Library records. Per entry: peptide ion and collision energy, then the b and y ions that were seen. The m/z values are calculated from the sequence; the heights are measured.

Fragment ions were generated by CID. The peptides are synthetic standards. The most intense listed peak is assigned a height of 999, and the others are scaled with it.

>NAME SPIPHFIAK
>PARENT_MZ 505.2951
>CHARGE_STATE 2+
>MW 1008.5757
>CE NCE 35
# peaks
185.092 <60> [b2]
218.150 <10> [y2]
298.176 <180> [b3]
308.184 <70> [y5++]
356.711 <70> [y6++]
413.253 <210> [y7++]
461.779 <40> [y8++]
478.302 <40> [y4]
615.361 <40> [y5]
679.356 <10> [b6]
712.414 <999> [y6]
792.440 <30> [b7]
825.498 <70> [y7]
863.477 <40> [b8]

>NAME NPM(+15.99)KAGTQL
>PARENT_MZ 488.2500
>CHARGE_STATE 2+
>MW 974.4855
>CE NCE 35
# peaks
212.103 <30> [b2]
260.160 <30> [y2]
359.138 <30> [b3]
361.208 <20> [y3]
382.702 <70> [y7++]
418.230 <50> [y4]
422.703 <130> [b8++]
431.229 <999> [y8++]
558.270 <20> [b5]
615.292 <10> [b6]
617.362 <80> [y6]
716.340 <20> [b7]
764.397 <70> [y7]
844.398 <10> [b8]

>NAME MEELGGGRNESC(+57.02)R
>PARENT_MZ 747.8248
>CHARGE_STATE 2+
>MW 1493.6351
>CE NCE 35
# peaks
261.090 <120> [b2]
335.150 <30> [y2]
390.133 <160> [b3]
411.188 <20> [y6++]
422.182 <310> [y3]
439.698 <30> [y7++]
468.209 <40> [y8++]
496.720 <80> [y9++]
503.217 <30> [b4]
551.224 <90> [y4]
553.262 <859> [y10++]
560.238 <719> [b5]
617.783 <999> [y11++]
660.769 <40> [b12++]
665.267 <190> [y5]
674.281 <40> [b7]
682.305 <60> [y12++]
830.383 <100> [b8]
944.425 <50> [b9]
992.433 <20> [y9]
1073.468 <410> [b10]
1160.500 <60> [b11]
1320.531 <90> [b12]

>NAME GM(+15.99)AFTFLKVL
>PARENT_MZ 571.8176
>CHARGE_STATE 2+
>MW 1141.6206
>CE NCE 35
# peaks
205.064 <71> [b2]
231.170 <313> [y2]
276.101 <101> [b3]
359.265 <464> [y3]
423.170 <151> [b4]
456.736 <313> [b8++]
469.789 <10> [y8++]
472.349 <161> [y4]
506.270 <999> [b9++]
524.217 <161> [b5]
543.307 <202> [y9++]
619.418 <172> [y5]
671.286 <91> [b6]
720.465 <434> [y6]
784.370 <565> [b7]
867.534 <182> [y7]
912.465 <807> [b8]
938.571 <252> [y8]
1011.533 <605> [b9]

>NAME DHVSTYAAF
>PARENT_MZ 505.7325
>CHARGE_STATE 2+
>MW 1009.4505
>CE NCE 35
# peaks
166.086 <340> [y1]
237.123 <130> [y2]
308.160 <30> [y3]
387.674 <70> [b7++]
423.193 <529> [b8++]
471.224 <20> [y4]
540.241 <20> [b5]
703.305 <60> [b6]
774.342 <290> [b7]
845.379 <999> [b8]

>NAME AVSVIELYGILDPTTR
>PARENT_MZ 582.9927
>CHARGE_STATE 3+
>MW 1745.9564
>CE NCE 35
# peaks
171.113 <20> [b2]
175.119 <40> [y1]
237.637 <150> [y4++]
258.145 <20> [b3]
276.167 <20> [y2]
295.151 <70> [y5++]
351.693 <120> [y6++]
357.213 <60> [b4]
377.214 <50> [y3]
408.235 <50> [y7++]
436.745 <120> [y8++]
470.297 <210> [b5]
474.267 <999> [y4]
518.277 <300> [y9++]
574.819 <450> [y10++]
589.294 <420> [y5]
599.340 <90> [b6]
639.340 <140> [y11++]
695.882 <180> [y12++]
702.378 <539> [y6]
712.424 <160> [b7]
745.417 <70> [y13++]
788.933 <290> [y14++]
815.462 <20> [y7]
838.467 <10> [y15++]
872.484 <60> [y8]
875.487 <160> [b8]
932.509 <200> [b9]
1035.547 <20> [y9]
1045.593 <440> [b10]
1158.677 <30> [b11]
1273.704 <30> [b12]

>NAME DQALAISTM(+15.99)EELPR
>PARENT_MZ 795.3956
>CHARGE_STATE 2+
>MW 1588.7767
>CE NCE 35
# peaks
244.093 <30> [b2]
272.172 <509> [y2]
315.130 <110> [b3]
385.256 <370> [y3]
428.214 <170> [b4]
499.251 <260> [b5]
514.298 <100> [y4]
546.274 <20> [y9++]
581.792 <20> [y10++]
612.335 <470> [b6]
638.334 <20> [y11++]
643.341 <110> [y5]
673.853 <60> [y12++]
699.367 <160> [b7]
737.882 <20> [y13++]
790.376 <10> [y6]
891.424 <280> [y7]
947.450 <70> [b9]
978.456 <999> [y8]
1076.493 <50> [b10]
1091.540 <410> [y9]
1162.577 <380> [y10]
1205.535 <410> [b11]
1275.661 <60> [y11]
1318.620 <729> [b12]
1346.698 <30> [y12]
1415.672 <20> [b13]

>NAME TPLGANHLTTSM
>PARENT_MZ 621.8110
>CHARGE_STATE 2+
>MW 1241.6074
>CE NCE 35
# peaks
199.108 <61> [b2]
237.090 <402> [y2]
312.192 <195> [b3]
338.138 <317> [y3]
345.168 <12> [y6++]
346.180 <37> [b7++]
369.213 <73> [b4]
402.722 <244> [b8++]
439.186 <231> [y4]
440.250 <97> [b5]
453.246 <341> [b9++]
466.219 <61> [y9++]
503.769 <341> [b10++]
522.761 <341> [y10++]
547.285 <707> [b11++]
552.270 <97> [y5]
554.293 <73> [b6]
571.287 <560> [y11++]
689.329 <97> [y6]
691.352 <183> [b7]
803.372 <195> [y7]
804.436 <658> [b8]
874.409 <146> [y8]
905.484 <999> [b9]
931.430 <512> [y9]
1006.532 <463> [b10]
1044.514 <183> [y10]
1093.564 <110> [b11]